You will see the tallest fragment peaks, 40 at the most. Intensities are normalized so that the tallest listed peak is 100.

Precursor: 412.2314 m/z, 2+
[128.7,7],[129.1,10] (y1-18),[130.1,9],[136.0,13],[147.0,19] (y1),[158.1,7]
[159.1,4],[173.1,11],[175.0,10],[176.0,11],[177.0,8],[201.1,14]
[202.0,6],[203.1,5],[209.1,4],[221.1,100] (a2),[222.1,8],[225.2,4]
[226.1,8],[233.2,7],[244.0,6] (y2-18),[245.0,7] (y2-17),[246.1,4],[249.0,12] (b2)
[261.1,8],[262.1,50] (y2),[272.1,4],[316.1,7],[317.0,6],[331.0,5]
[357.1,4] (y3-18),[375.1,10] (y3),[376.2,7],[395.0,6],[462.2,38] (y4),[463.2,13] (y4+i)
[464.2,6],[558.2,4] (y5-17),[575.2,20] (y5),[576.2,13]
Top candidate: TFISLDK
How sure: 0.99
Competing matches: n/a
Molecular formula: C38H62N8O12
Matched intensity: 59%
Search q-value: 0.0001
From protein: Sulfotransferase (Tery_1486, Q115Q0)
Species: Trichodesmium erythraeum
Measured neutral mass: 822.448 Da

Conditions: The sample was sourced from Trichodesmium erythraeum IMS101. Conditions of this sample: strain: IMS101. The proteins had been digested by trypsin. Spectra from Orbitrap Fusion. Fragments were measured at unit resolution, so match them within 0.5 m/z.